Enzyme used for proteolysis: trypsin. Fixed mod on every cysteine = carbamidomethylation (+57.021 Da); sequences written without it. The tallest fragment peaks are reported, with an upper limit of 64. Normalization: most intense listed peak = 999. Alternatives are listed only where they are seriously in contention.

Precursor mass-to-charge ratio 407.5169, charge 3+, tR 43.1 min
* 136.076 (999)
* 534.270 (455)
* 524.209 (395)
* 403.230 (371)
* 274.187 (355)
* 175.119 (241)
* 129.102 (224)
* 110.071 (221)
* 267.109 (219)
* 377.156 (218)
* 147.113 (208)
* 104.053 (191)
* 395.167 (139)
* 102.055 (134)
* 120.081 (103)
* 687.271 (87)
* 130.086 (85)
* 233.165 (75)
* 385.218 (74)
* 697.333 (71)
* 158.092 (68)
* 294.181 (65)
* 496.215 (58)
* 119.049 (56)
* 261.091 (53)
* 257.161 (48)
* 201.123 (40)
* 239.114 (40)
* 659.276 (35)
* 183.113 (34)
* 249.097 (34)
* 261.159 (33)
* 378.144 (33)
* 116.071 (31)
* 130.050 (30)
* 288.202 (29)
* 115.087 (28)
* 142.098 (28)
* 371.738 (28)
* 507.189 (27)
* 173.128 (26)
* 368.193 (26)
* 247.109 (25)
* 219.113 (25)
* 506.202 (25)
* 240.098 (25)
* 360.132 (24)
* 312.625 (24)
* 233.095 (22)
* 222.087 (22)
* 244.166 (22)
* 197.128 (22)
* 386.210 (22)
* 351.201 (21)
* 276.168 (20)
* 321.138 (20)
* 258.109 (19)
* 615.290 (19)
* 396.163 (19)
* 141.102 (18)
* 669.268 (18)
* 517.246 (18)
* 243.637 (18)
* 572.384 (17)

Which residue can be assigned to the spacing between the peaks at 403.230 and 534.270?
The difference is 131.040, which corresponds to methionine (M), residue mass 131.040.

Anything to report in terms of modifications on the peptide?
No.

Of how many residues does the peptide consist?
The peptide has 9 residues.

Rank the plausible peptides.
HEQEYMEVR
Match confidence: high

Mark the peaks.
[(102.055, "immonium E"), (104.053, "immonium M"), (110.071, "immonium H"), (136.076, "immonium Y"), (158.092, "y1-NH3"), (175.119, "y1"), (233.095, "internal ME-CO"), (239.114, "a2"), (240.098, "internal EQ-H2O"), (249.097, "b2-H2O"), (257.161, "y2-NH3"), (258.109, "internal EQ"), (261.091, "internal ME"), (267.109, "b2"), (274.187, "y2"), (377.156, "b3-H2O"), (378.144, "b3-NH3"), (385.218, "y3-H2O"), (395.167, "b3"), (403.230, "y3"), (496.215, "a4"), (506.202, "b4-H2O"), (517.246, "y4-NH3"), (524.209, "b4"), (534.270, "y4"), (659.276, "a5"), (669.268, "b5-H2O"), (687.271, "b5"), (697.333, "y5")]

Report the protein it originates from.
Transmembrane emp24 domain-containing protein 2 (Tmed2, Q9R0Q3), residues 146 to 154.